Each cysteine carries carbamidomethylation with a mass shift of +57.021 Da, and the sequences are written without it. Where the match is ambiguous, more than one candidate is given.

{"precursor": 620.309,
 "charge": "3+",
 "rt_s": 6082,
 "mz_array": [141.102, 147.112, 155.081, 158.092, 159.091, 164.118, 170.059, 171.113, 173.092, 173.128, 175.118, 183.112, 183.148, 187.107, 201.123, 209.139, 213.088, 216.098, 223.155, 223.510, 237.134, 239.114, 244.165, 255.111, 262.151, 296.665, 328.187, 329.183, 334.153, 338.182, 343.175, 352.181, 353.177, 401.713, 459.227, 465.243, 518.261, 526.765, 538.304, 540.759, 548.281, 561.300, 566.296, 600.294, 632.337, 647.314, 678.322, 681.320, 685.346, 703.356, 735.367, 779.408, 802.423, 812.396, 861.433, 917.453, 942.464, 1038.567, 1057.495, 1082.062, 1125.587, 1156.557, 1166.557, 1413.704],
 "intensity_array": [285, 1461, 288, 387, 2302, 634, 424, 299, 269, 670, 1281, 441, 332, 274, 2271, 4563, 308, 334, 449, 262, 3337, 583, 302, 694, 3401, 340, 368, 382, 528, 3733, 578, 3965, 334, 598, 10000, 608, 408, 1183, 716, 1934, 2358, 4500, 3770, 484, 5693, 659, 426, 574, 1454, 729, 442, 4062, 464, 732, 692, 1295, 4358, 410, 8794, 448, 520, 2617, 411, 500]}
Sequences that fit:
1. HVDLTHVDYFAGIESR | confident
Modified residues: none | Monoisotopic mass: 1857.9010 Da | Explained intensity: 80% | Protein match: Adenine phosphoribosyltransferase (apt, Q6MPK7) | Species: Bdellovibrio bacteriovorus | Neutral mass: 1857.905 Da | Residues whose order the peaks leave open: D3-L4, I13-E14
Identified fragments: 175.118 (y1); 262.151 (y2); 561.300 (y5); 632.337 (y6); 779.408 (y7); 942.464 (y8); 1057.495 (y9); 1156.557 (y10); 647.314 (y11^2+); 861.433 (y15^2+); 237.134 (b2); 465.243 (b4); 566.296 (b5); 703.356 (b6); 352.181 (b6^2+); 802.423 (b7); 401.713 (b7^2+); 917.453 (b8); 459.227 (b8^2+); 540.759 (b9^2+); 678.322 (b12^2+); 158.092 (y1-NH3); 334.153 (b3-H2O); 548.281 (b5-H2O); 685.346 (b6-H2O); 343.175 (b6-H2O^2+); 209.139 (a2); 171.113 (internal GI); 239.114 (internal TH); 328.187 (internal VDL); 338.182 (internal THV)

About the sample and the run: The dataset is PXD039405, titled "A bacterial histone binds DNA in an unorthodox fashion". Sample details: organism: Bdellovibrio bacteriovorus; material: cells; extract: whole cell extract; method: Q Exactive, HCD, 120 min gradient. The peptides result from digestion with trypsin. The method of fragmentation was HCD.